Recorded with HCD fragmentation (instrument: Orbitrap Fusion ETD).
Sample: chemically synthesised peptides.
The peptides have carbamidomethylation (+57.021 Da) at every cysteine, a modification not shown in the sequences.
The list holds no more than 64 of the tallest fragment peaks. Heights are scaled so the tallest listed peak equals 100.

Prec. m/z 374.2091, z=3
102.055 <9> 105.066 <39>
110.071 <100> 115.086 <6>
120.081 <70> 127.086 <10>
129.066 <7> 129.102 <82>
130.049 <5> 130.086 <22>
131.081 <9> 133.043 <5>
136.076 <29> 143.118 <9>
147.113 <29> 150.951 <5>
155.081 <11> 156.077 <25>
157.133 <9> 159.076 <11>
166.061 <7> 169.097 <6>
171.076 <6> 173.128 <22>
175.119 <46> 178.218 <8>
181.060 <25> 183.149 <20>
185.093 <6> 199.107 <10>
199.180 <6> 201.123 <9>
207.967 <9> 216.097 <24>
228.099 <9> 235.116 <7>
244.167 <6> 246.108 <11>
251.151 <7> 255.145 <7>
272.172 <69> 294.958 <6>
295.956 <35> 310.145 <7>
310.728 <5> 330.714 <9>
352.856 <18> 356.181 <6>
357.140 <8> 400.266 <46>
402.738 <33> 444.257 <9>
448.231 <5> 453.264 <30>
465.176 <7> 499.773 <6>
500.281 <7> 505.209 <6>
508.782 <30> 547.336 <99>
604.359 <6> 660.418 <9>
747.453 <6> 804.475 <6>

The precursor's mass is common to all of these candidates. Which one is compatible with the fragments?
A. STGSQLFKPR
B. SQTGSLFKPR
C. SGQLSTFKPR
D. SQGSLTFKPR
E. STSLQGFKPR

B = SQTGSLFKPR.

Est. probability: 99%
Marked peaks: y4+ 547.336; immonium F 120.081; y2+ 272.172; y1+ 175.119; y3+ 400.266; y7++ 402.738; y8++ 453.264; y9-NH3++ 508.782; b2+ 216.097; internal-SL-CO 173.128; internal-TGS 246.108; internal-TG 159.076; y5++ 330.714; y5+ 660.418; internal-TG-CO 131.081; y8-H2O++ 444.257; internal-SL 201.123; internal-TGS-H2O 228.099; b4-NH3+ 357.140; y2-NH3+ 255.145; y7+ 804.475; y6+ 747.453